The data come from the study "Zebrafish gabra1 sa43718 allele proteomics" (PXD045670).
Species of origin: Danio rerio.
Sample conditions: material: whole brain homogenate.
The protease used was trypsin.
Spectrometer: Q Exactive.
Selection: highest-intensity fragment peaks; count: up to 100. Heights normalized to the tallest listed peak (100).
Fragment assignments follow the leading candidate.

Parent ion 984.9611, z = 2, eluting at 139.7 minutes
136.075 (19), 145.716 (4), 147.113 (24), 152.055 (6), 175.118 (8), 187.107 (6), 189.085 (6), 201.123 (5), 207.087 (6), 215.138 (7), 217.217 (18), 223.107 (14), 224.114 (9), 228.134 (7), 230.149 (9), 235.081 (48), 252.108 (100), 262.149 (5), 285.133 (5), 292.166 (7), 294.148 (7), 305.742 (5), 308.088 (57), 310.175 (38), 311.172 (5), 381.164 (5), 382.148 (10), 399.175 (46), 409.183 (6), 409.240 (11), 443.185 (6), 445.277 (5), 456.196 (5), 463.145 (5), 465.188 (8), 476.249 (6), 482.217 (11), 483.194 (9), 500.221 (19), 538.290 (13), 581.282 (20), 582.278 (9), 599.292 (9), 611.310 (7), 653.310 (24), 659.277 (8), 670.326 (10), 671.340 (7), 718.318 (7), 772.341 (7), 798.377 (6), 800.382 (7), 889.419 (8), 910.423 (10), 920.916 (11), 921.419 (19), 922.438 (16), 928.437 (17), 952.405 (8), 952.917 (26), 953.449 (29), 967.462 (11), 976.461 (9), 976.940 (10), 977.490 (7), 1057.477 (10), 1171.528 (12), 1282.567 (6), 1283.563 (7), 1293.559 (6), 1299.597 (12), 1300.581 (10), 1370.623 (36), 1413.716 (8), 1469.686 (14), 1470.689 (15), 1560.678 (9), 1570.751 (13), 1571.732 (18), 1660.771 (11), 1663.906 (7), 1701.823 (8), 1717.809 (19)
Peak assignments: {"147.11": "y1+ +K", "310.18": "y2+ +Y", "409.24": "y3+ +V", "538.29": "y4+ +E", "653.31": "y5+ +D", "800.38": "y6+ +F", "928.44": "y7+ +Q", "1057.48": "y8+ +E", "1171.53": "y9+ +N", "1299.60": "y10+ +Q", "1370.62": "y11+ +A", "1469.69": "y12+ +V", "1570.75": "y13+ +T", "1717.81": "y14+ +F", "252.11": "b2+ +NH", "399.18": "b3+ +F", "500.22": "b4+ +T", "599.29": "b5+ +V", "670.33": "b6+ +A", "798.38": "b7+ +Q", "1560.68": "b13+", "292.17": "y2-H2O+", "910.42": "y7-H2O+", "1282.57": "y10-NH3+", "235.08": "b2-NH3+", "381.16": "b3-H2O+", "382.15": "b3-NH3+", "482.22": "b4-H2O+", "483.19": "b4-NH3+", "581.28": "b5-H2O+", "582.28": "b5-NH3+", "772.34": "b13-NH3++", "224.11": "a2+", "976.46": "parent-NH3++", "201.12": "internal TV", "285.13": "internal HF", "443.19": "internal AQNE", "136.08": "imm Y", "1283.56": "y10-NH3+ iso1", "1470.69": "y12+ iso1"}
Top hit: NHFTVAQNEQFDEVYK 99%
Molecular formula: C88H125N23O29
Error: +3.2 ppm
Cleavages seen: 14 of 15
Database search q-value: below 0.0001
Observed mass: 1967.908 Da